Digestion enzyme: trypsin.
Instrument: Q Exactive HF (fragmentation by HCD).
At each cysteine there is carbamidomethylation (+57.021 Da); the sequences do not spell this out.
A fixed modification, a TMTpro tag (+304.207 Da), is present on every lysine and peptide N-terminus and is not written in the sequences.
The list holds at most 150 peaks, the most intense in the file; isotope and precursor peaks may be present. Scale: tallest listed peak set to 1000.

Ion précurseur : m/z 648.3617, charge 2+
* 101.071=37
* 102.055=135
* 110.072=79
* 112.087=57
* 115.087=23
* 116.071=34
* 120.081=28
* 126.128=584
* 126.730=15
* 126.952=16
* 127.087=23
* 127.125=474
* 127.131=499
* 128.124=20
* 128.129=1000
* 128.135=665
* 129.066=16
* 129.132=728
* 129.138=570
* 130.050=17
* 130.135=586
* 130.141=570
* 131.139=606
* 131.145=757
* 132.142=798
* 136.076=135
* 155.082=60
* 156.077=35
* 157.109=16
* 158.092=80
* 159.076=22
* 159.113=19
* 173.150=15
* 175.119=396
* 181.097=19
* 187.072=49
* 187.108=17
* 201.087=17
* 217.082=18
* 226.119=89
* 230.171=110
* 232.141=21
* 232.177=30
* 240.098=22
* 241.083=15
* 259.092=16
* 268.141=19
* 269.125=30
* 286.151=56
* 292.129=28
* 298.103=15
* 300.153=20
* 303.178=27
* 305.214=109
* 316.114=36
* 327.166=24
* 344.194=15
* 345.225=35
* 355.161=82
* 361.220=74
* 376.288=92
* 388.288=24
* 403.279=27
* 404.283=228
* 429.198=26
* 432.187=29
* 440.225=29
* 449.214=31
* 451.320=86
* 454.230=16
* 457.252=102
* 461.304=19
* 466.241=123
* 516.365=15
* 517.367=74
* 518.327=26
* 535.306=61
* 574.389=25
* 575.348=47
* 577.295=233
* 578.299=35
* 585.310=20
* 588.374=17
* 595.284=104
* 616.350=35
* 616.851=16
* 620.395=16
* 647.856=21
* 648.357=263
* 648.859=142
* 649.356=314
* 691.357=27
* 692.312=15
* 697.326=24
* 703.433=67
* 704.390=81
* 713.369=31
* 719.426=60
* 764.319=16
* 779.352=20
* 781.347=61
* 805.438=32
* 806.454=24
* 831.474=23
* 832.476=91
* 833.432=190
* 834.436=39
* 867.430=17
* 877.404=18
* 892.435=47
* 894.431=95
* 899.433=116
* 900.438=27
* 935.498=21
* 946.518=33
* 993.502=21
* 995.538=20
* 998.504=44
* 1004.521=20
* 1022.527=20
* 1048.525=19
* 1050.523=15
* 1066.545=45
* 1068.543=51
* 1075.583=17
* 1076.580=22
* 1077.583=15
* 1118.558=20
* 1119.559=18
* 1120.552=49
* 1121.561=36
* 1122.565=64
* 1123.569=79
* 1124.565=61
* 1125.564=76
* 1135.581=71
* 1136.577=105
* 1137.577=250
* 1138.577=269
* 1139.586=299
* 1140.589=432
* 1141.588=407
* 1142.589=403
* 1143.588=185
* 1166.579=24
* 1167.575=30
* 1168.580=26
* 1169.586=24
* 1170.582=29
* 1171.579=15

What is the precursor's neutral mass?
Neutral mass = 2 × (m/z − 1.00728) = 1294.709 Da.

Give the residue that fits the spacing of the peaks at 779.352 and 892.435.
The gap amounts to 113.083; the matching residue is leucine or isoleucine (L/I) at residue mass 113.084.

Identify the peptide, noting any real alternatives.
VLSDSESVR (99%)

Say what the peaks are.
imm. E at 102.055; imm. R-NH3 at 112.087; reporter at 126.128; reporter at 127.125; reporter at 127.131; reporter at 128.124; reporter at 128.129; reporter at 128.135; reporter at 129.132; reporter at 129.138; reporter at 130.135; reporter at 130.141; reporter at 131.139; reporter at 131.145; reporter at 132.142; y1-H2O at 157.109; y1-NH3 at 158.092; y1 at 175.119; cleaved tag at 305.214; y3-NH3 at 344.194; y3 at 361.220; a1 at 376.288; b1 at 404.283; b2 at 517.367; y5 at 577.295; y5 M+1 at 578.299; precursor^2 at 648.357; precursor^2 M+1 at 648.859; b4 at 719.426; y7 at 779.352; b5 at 806.454; y8 at 892.435; b6 at 935.498; b7-H2O at 1004.521; b7 at 1022.527
Likely also present: VGGGEEIVGEQQPQGR, charge 3, m/z 648.68; its peaks: y2 at 232.141; y4 at 457.252; b2 at 461.304; b3 at 518.327; b4 at 575.348; y5 at 585.310; b5 at 704.390; y6 at 713.369; b6 at 833.432; y8 at 899.433; b7 at 946.518; y9 at 998.504